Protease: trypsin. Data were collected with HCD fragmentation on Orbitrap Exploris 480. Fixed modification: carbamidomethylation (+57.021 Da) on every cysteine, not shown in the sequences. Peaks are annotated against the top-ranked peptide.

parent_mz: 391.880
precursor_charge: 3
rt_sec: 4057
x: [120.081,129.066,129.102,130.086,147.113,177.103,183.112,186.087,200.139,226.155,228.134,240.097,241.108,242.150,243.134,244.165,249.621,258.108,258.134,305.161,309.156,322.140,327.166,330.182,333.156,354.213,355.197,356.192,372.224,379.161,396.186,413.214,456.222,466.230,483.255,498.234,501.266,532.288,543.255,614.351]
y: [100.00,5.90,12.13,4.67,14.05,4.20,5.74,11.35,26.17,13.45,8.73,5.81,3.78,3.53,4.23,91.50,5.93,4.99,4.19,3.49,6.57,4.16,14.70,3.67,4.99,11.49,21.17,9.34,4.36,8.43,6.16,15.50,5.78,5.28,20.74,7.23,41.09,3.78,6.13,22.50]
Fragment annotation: 147.113 = y(1), 244.165 = y(2), 372.224 = y(3), 501.266 = y(4), 614.351 = y(5), 228.134 = b(2), 356.192 = b(3), 413.214 = b(4), 129.102 = y(1)-18, 130.086 = y(1)-17, 226.155 = y(2)-18, 354.213 = y(3)-18, 355.197 = y(3)-17, 483.255 = y(4)-18, 396.186 = b(4)-17, 543.255 = b(5)-17, 200.139 = a(2), 186.087 = internal QG, 240.097 = internal EQ-18, 242.150 = internal LQ, 243.134 = internal LE, 258.108 = internal EQ, 333.156 = internal QGF, 120.081 = F immonium
Interpretation: NLQGFLEQPK
Estimated confidence: almost certain
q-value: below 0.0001
Precursor neutral mass: 1172.618 Da
Residues whose order the peaks leave open: N1-L2